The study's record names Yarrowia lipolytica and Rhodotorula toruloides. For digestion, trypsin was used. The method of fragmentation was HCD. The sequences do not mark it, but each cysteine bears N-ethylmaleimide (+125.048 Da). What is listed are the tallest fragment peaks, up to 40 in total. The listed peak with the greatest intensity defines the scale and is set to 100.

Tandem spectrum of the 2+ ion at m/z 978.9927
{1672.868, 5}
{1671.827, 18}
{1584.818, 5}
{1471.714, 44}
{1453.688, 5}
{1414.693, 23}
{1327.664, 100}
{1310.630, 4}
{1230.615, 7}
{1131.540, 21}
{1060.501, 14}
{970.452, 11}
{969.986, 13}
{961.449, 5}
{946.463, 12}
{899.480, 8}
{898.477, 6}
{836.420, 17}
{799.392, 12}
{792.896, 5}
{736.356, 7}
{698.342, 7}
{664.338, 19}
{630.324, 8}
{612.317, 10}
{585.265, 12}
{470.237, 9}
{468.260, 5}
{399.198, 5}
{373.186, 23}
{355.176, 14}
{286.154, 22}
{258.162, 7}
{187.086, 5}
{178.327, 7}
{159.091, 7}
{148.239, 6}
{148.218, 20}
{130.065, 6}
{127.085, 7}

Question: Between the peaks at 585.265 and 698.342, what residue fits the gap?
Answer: Observed difference: 113.077. Matching residue: leucine or isoleucine (L/I). Residue mass: 113.084.

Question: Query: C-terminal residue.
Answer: Lysine (K).

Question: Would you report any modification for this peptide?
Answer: No, none.

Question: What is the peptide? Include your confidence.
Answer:
1) VWSLGSPVANFTLDAHDK (confidence 0.99)

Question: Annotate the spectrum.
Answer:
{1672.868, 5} ?
{1671.827, 18} y_16
{1584.818, 5} ?
{1471.714, 44} y_14
{1453.688, 5} y_14-18
{1414.693, 23} y_13
{1327.664, 100} y_12
{1310.630, 4} y_12-17
{1230.615, 7} y_11
{1131.540, 21} y_10
{1060.501, 14} y_9
{970.452, 11} ?
{969.986, 13} p-18^2+
{961.449, 5} ?
{946.463, 12} y_8
{899.480, 8} ?
{898.477, 6} ?
{836.420, 17} y_16^2+
{799.392, 12} y_7
{792.896, 5} y_15^2+
{736.356, 7} y_14^2+
{698.342, 7} y_6
{664.338, 19} y_12^2+
{630.324, 8} b_6
{612.317, 10} b_6-18
{585.265, 12} y_5
{470.237, 9} y_4
{468.260, 5} b_4-18
{399.198, 5} y_3
{373.186, 23} b_3
{355.176, 14} b_3-18
{286.154, 22} b_2
{258.162, 7} a_2
{187.086, 5} ?
{178.327, 7} ?
{159.091, 7} Imm-W
{148.239, 6} ?
{148.218, 20} ?
{130.065, 6} ?
{127.085, 7} ?

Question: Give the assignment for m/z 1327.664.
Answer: That's y_12 at m/z 1327.664, in other words the last 12 residues (PVANFTLDAHDK), charge 1+.